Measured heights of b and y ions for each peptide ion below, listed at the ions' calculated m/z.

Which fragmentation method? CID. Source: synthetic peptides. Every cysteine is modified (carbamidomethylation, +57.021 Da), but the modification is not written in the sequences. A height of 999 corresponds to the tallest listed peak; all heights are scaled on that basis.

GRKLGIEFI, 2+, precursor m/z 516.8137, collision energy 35
214.130 36 b2
228.158 5 b4(2+)
256.669 16 b5(2+)
279.170 339 y2
313.211 85 b6(2+)
342.225 62 b3
377.732 188 b7(2+)
408.213 34 y3
410.252 9 y7(2+)
451.266 999 b8(2+)
455.309 126 b4
488.303 21 y8(2+)
512.330 9 b5
521.297 7 y4
578.318 11 y5
625.414 407 b6
691.403 15 y6
754.457 671 b7
819.497 30 y7
901.525 65 b8

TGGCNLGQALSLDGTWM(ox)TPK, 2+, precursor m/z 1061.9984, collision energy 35
345.213 36 y3
376.129 2 b4
490.171 31 b5
492.249 29 y4
576.274 7 y10(2+)
603.255 91 b6
660.277 31 b7
668.334 6 y12(2+)
678.328 94 y5
732.364 14 y13(2+)
760.874 19 y14(2+)
779.376 46 y6
788.336 104 b8
817.416 8 y15(2+)
836.397 439 y7
859.373 82 b9
874.438 18 y16(2+)
951.424 502 y8
954.453 159 y17(2+)
972.457 275 b10
982.964 43 y18(2+)
1011.475 7 y19(2+)
1151.540 999 y10
1172.573 104 b12
1264.624 388 y11
1287.600 215 b13
1335.661 451 y12
1344.621 14 b14
1445.669 53 b15
1463.720 115 y13
1520.741 462 y14
1631.748 25 b16
1633.825 77 y15
1747.868 30 y16
1778.784 49 b17
1879.831 75 b18

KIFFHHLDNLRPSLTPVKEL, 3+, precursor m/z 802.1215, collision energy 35
242.186 2 b2
261.145 6 y2
337.195 1 b5(2+)
389.239 53 y3
389.255 53 b3
400.250 2 y7(2+)
405.724 1 b6(2+)
462.266 8 b7(2+)
488.308 4 y4
492.292 3 y9(2+)
519.780 14 b8(2+)
536.323 15 b4
570.343 4 y10(2+)
576.801 3 b9(2+)
585.361 43 y5
633.343 10 b10(2+)
673.382 57 b5
683.906 100 y12(2+)
686.408 27 y6
711.394 60 b11(2+)
741.420 25 y13(2+)
759.920 192 b12(2+)
803.436 1 b13(2+)
810.441 16 b6
859.978 45 b14(2+)
866.491 81 y15(2+)
886.524 7 y8
910.502 249 b15(2+)
923.525 16 b7
935.021 83 y16(2+)
959.028 10 b16(2+)
983.577 25 y9
1008.555 999 y17(2+)
1008.562 999 b17(2+)
1038.552 94 b8
1072.610 380 b18(2+)
1082.089 128 y18(2+)
1137.131 8 b19(2+)
1138.631 25 y19(2+)
1152.595 2 b9
1252.762 1 y11
1265.679 7 b10
1366.805 3 y12
1421.780 7 b11
1481.832 4 y13
1518.833 1 b12
1594.916 1 y14

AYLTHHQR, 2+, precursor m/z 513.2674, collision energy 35
175.119 146 y1
235.108 459 b2
289.151 150 y4(2+)
303.178 465 y2
339.675 339 y5(2+)
348.192 207 b3
362.182 16 b6(2+)
396.217 948 y6(2+)
426.212 46 b7(2+)
440.236 925 y3
449.239 220 b4
477.749 289 y7(2+)
577.295 712 y4
586.298 219 b5
678.343 999 y5
723.357 260 b6
791.427 417 y6
851.416 210 b7
954.490 3 y7

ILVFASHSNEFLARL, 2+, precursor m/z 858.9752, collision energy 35
288.203 50 y2
326.244 69 b3
359.240 114 y3
428.240 18 b8(2+)
472.324 137 y4
473.312 65 b4
475.259 4 y8(2+)
485.261 26 b9(2+)
543.788 137 y9(2+)
544.349 83 b5
549.783 10 b10(2+)
587.304 104 y10(2+)
619.393 327 y5
622.823 187 y11(2+)
623.317 187 b11(2+)
631.381 67 b6
679.859 37 b12(2+)
696.357 879 y12(2+)
715.377 12 b13(2+)
745.891 999 y13(2+)
748.435 126 y6
768.440 162 b7
793.428 451 b14(2+)
802.433 655 y14(2+)
862.478 86 y7
949.510 821 y8
969.515 32 b9
1086.569 778 y9
1098.558 204 b10
1173.601 960 y10
1244.638 542 y11
1245.626 359 b11
1358.710 116 b12
1391.707 289 y12
1429.747 95 b13
1490.775 92 y13
1585.849 1 b14
1603.859 2 y14

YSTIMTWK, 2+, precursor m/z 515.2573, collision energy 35
147.113 4 y1
251.103 281 b2
283.144 7 y4(2+)
333.192 53 y2
339.686 46 y5(2+)
352.150 26 b3
390.210 49 y6(2+)
433.726 13 y7(2+)
434.240 166 y3
465.234 65 b4
565.280 482 y4
596.275 40 b5
678.364 304 y5
697.323 18 b6
779.412 999 y6
866.444 179 y7
883.402 30 b7

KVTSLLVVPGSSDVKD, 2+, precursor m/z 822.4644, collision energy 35
228.171 1 b2
262.140 21 y2
329.218 15 b3
361.208 43 y3
416.250 8 b4
452.225 3 y9(2+)
469.308 6 b9(2+)
476.235 8 y4
529.334 66 b5
541.334 4 b11(2+)
558.301 3 y11(2+)
563.267 12 y5
642.364 166 b13(2+)
642.419 166 b6
650.299 15 y6
658.359 5 y13(2+)
691.898 10 b14(2+)
707.321 42 y7
741.487 402 b7
755.946 79 b15(2+)
758.417 8 y15(2+)
804.373 999 y8
840.555 636 b8
903.442 427 y9
937.608 20 b9
994.630 10 b10
1002.510 239 y10
1081.662 17 b11
1115.594 214 y11
1168.694 13 b12
1228.678 28 y12
1283.721 99 b13
1315.710 35 y13
1382.789 113 b14
1416.758 74 y14
1515.826 24 y15

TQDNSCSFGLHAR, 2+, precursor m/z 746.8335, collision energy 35
230.114 164 b2
246.156 187 y2
345.140 145 b3
383.215 803 y3
394.214 9 y7(2+)
459.183 99 b4
474.229 36 y8(2+)
496.299 287 y4
517.745 99 y9(2+)
546.215 122 b5
553.320 999 y5
574.767 624 y10(2+)
624.259 84 b11(2+)
632.280 888 y11(2+)
696.310 145 y12(2+)
700.389 491 y6
706.246 88 b6
787.421 752 y7
793.278 25 b7
940.346 65 b8
947.452 666 y8
997.368 51 b9
1034.484 482 y9
1110.452 105 b10
1148.527 437 y10
1247.511 430 b11
1263.553 862 y11
1318.548 208 b12

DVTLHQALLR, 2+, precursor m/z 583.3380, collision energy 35
175.119 35 y1
215.103 72 b2
288.203 73 y2
316.150 145 b3
347.680 2 b6(2+)
369.224 432 y6(2+)
383.198 22 b7(2+)
401.287 88 y3
425.767 172 y7(2+)
429.234 22 b4
439.740 4 b8(2+)
472.324 260 y4
476.290 750 y8(2+)
496.282 5 b9(2+)
525.825 322 y9(2+)
566.293 207 b5
600.383 536 y5
694.352 107 b6
737.442 999 y6
765.389 59 b7
850.526 179 y7
878.473 79 b8
951.573 178 y8
991.557 85 b9
1050.642 1 y9

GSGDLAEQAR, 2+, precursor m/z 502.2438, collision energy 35
145.061 9 b2
175.119 191 y1
202.082 38 b3
246.156 144 y2
317.109 187 b4
344.193 57 y6(2+)
374.215 328 y3
401.706 83 y7(2+)
430.193 718 b5
430.217 718 y8(2+)
473.733 128 y9(2+)
574.294 999 y5
630.273 109 b7
687.378 290 y6
758.332 179 b8
802.405 76 y7
829.369 149 b9
859.427 145 y8
946.459 2 y9